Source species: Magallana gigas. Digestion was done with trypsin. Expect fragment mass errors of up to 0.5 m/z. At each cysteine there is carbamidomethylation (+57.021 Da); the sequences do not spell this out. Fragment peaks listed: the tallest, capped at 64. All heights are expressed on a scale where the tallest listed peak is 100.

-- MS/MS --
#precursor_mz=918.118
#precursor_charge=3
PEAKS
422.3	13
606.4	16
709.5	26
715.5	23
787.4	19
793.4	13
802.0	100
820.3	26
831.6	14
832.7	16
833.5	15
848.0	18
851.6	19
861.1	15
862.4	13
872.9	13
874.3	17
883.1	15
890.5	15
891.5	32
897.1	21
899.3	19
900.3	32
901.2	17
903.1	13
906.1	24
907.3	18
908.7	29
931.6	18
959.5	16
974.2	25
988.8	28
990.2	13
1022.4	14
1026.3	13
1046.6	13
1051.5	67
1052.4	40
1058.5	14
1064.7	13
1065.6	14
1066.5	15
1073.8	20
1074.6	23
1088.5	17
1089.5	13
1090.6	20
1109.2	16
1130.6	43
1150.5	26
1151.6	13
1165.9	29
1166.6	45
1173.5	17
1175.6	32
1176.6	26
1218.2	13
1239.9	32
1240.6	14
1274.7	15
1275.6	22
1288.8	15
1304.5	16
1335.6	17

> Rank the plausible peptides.
MLNTTTDPIADMINAVCADVIAFAGK (very high)

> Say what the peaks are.
422.3: y(4); 606.4: y(6); 709.5: b(13)++; 802.0: b(15)++; 820.3: y(8); 848.0: y(16)++; 851.6: b(16)++; 874.3: b(8); 891.5: y(9); 988.8: y(19)++; 1051.5: y(10); 1052.4: y(10) iso1; 1058.5: b(10); 1130.6: b(21)++; 1150.5: y(11); 1151.6: y(11) iso1; 1173.5: b(11); 1239.9: b(23)++; 1304.5: b(12); 1335.6: y(13)